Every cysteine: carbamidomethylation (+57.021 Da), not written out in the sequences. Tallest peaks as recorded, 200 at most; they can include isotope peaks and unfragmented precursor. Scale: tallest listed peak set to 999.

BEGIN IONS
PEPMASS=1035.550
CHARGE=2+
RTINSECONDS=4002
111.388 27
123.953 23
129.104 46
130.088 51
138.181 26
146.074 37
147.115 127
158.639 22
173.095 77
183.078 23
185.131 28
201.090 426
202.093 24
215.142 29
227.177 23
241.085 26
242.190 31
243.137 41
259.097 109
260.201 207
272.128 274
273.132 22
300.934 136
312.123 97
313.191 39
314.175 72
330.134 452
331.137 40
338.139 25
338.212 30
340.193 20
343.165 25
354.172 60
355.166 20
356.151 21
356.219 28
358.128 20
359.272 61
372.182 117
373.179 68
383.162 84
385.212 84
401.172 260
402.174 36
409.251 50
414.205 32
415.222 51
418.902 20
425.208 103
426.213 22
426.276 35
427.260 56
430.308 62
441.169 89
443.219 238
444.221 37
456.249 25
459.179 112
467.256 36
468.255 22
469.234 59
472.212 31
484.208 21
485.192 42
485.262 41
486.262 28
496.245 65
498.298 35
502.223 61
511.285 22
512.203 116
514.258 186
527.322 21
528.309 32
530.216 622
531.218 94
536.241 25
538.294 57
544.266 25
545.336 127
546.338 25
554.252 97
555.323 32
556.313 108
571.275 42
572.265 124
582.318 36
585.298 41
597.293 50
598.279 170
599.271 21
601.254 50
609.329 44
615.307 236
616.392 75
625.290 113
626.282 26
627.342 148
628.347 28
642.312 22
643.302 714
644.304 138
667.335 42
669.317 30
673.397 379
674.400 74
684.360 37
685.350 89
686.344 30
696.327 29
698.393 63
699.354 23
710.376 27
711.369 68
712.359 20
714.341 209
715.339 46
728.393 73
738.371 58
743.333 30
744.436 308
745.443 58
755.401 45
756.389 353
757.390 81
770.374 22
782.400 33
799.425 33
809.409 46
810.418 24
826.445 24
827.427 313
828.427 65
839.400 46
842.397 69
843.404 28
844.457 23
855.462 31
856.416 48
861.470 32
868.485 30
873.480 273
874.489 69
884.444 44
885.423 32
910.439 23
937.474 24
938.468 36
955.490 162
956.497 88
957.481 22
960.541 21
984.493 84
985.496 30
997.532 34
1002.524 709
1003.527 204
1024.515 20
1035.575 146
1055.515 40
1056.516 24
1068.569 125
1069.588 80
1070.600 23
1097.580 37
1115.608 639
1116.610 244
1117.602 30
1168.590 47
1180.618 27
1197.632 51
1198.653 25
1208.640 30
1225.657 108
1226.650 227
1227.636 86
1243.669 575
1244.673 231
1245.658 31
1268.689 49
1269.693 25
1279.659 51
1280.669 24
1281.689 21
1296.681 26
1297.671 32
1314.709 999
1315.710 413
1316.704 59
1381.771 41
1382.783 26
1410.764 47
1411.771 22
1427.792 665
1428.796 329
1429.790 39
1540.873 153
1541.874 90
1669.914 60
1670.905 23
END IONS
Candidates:
1) AEAEEILAQLEEAGAS[Formyl]AVIK | probable, 90%
Chemical formula: C89H148N22O34
Calculated monoisotopic mass: 2069.0528 Da
Matched intensity: 73%
Bonds covered: 17 of 19
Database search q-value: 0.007
From protein: Large ribosomal subunit protein bL12 (rplL, A0A1D2L462)
Protein positions: 101-120
Protein's organism: Brochothrix thermosphacta
Residues whose order the peaks leave open: A1-E2, G14-A15
Identified fragments:
* 147.12 = y1
* 260.20 = y2
* 359.27 = y3
* 430.31 = y4
* 545.34 = y5
* 673.40 = y7
* 744.44 = y8
* 873.48 = y9
* 1002.52 = y10
* 1115.61 = y11
* 1243.67 = y12
* 1314.71 = y13
* 1427.79 = y14
* 1540.87 = y15
* 1669.91 = y16
* 201.09 = b2
* 272.13 = b3
* 401.17 = b4
* 530.22 = b5
* 643.30 = b6
* 756.39 = b7
* 827.43 = b8
* 955.49 = b9
* 1068.57 = b10
* 129.10 = y1-H2O
* 130.09 = y1-NH3
* 242.19 = y2-H2O
* 527.32 = y5-H2O
* 528.31 = y5-NH3
* 855.46 = y9-H2O
* 1225.66 = y12-H2O
* 1226.65 = y12-NH3
* 1297.67 = y13-NH3
* 1410.76 = y14-NH3
* 183.08 = b2-H2O
* 383.16 = b4-H2O
* 512.20 = b5-H2O
* 625.29 = b6-H2O
* 738.37 = b7-H2O
* 809.41 = b8-H2O
* 937.47 = b9-H2O
* 938.47 = b9-NH3
* 173.10 = a2
* 373.18 = a4
* 502.22 = a5
* 615.31 = a6
* 728.39 = a7
* 799.43 = a8
* 185.13 = internal LA
* 215.14 = internal EI-CO
* 227.18 = internal IL
* 241.09 = internal EE-H2O
* 243.14 = internal EI
* 259.10 = internal EE
* 312.12 = internal EAE-H2O
* 313.19 = internal LAQ
* 330.13 = internal EAE
* 354.17 = internal EEI-H2O
* 372.18 = internal EEI
* 426.28 = internal ILAQ
* 427.26 = internal EILA
* 443.22 = internal AEEI
* 459.18 = internal EAEE
* 202.09 = b2 M+1
* 273.13 = b3 M+1
* 331.14 = internal EAE M+1
* 402.17 = b4 M+1
* 444.22 = internal AEEI M+1
* 531.22 = b5 M+1
* 546.34 = y5 M+1
* 644.30 = b6 M+1
* 674.40 = y7 M+1
* 745.44 = y8 M+1
* 757.39 = b7 M+1
* 810.42 = b8-H2O M+1
* 828.43 = b8 M+1
* 874.49 = y9 M+1
* 956.50 = b9 M+1
* 1003.53 = y10 M+1
* 1116.61 = y11 M+1
* 1244.67 = y12 M+1
* 1315.71 = y13 M+1
* 1316.70 = y13 M+2
* 1411.77 = y14-NH3 M+1
* 1428.80 = y14 M+1
* 1429.79 = y14 M+2
* 1541.87 = y15 M+1
* 1670.91 = y16 M+1

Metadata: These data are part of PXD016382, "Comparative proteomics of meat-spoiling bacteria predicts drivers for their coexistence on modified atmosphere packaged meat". Recorded for this sample: material: bacterial cells; medium: meat simulation medium; time: exponential growth phase. The enzyme used for digestion was trypsin. Precursors were fragmented using HCD; instrument: Q Exactive HF-X.